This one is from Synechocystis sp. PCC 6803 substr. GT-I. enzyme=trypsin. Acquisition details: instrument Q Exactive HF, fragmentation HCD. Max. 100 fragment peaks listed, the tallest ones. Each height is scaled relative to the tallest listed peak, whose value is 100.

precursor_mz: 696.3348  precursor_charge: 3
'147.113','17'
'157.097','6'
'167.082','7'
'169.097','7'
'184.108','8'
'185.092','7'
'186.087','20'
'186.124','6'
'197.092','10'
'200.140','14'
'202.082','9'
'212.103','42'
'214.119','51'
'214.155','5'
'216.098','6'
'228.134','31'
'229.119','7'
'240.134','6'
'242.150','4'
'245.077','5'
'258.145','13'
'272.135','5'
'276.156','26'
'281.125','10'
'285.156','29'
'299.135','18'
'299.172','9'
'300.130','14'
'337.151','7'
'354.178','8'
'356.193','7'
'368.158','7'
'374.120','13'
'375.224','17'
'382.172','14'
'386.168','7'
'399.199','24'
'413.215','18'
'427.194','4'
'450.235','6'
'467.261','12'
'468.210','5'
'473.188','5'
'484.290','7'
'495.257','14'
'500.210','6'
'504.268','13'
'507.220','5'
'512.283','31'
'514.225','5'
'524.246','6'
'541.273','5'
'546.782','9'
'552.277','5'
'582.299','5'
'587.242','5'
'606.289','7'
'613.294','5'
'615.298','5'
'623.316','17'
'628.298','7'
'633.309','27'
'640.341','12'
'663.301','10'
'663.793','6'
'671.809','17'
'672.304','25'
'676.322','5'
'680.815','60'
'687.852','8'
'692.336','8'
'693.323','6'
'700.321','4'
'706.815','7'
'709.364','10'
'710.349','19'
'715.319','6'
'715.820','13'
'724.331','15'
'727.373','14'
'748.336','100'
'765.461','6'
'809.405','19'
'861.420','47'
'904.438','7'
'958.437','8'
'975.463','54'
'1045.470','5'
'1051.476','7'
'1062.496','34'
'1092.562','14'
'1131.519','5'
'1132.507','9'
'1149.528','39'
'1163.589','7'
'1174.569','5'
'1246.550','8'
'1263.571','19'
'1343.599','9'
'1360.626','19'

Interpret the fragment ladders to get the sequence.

The neutral mass calculated from the precursor m/z 696.3348 and charge 3+ is 2085.983 Da.

y series, C-terminal residue first, counted from water plus a proton (19.018):
y1 147.113: +128.095 = K
y2 276.156: +129.043 = E
y3 375.224: +99.068 = V
y4 504.268: +129.044 = E
y5 633.309: +129.041 = E
y6 748.336: +115.027 = D
y7 861.420: +113.084 = L/I
y8 975.463: +114.043 = N
y9 1062.496: +87.033 = S
y10 1149.528: +87.032 = S
y11 1263.571: +114.043 = N
y12 1360.626: +97.055 = P
Whole peptide (MH+) minus the last y ion: 726.36 = residues not identified by this step

For the b series, read from the N-terminus and start from a proton (1.007):
b2 214.119: +213.112 = a gap that could be G + R, or N + V
b3 285.156: +71.037 = A
b4 399.199: +114.043 = N
b5 512.283: +113.084 = L/I
b 640.341: +128.058 = a gap that could be Q, or A + G
b 727.373: +87.032 = S

The steps fix <213.112>ANL<128.058>SPNSSNLDEEVEK, where a mass stands for residues that they leave open. Leu and Ile weigh the same, so both are written L.

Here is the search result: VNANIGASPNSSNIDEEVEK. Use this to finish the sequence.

VN accounts for the 213.112 gap (calc. 213.111).
GA accounts for the 128.058 gap (calc. 128.059).
Its calculated mass is 2085.981 Da, and the precursor gives 2085.983.

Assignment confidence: 0.99
Peak identities: y1 = 147.113, int SP-CO = 157.097, int SP-H2O = 167.082, int PN-CO = 184.108, int SP = 185.092, int NA = 186.087, a2 = 186.124, b2-NH3 = 197.092, int NI-CO = 200.140, int NS = 202.082, int PN = 212.103, b2 = 214.119, int GAS = 216.098, int NI = 228.134, int ID = 229.119, int IGA = 242.150, int DE = 245.077, y2-H2O = 258.145, y2 = 276.156, int SPN-H2O = 281.125, b3 = 285.156, int SPN = 299.135, int ANI = 299.172, int NAN = 300.130, int ANIG = 356.193, int DEE = 374.120, y3 = 375.224, b4-NH3 = 382.172, int SPNS = 386.168, b4 = 399.199, int NANI = 413.215, int DEEV = 473.188, a5 = 484.290, b5-NH3 = 495.257, int PNSSN = 500.210, y4 = 504.268, b5 = 512.283, b6-NH3 = 552.277, int PNSSNI = 613.294, y5-H2O = 615.298, b7-NH3 = 623.316, y5 = 633.309, b7 = 640.341, y12-H2O 2+ = 671.809, y12-NH3 2+ = 672.304, y12 2+ = 680.815, b8-H2O = 709.364, b8-NH3 = 710.349, y13-NH3 2+ = 715.820, y13 2+ = 724.331, b8 = 727.373, y6 = 748.336, y7 = 861.420, y8-NH3 = 958.437, y8 = 975.463, y9-NH3 = 1045.470, y9 = 1062.496, y10-H2O = 1131.519, y10-NH3 = 1132.507, y10 = 1149.528, y11-NH3 = 1246.550, y11 = 1263.571, y12-NH3 = 1343.599, y12 = 1360.626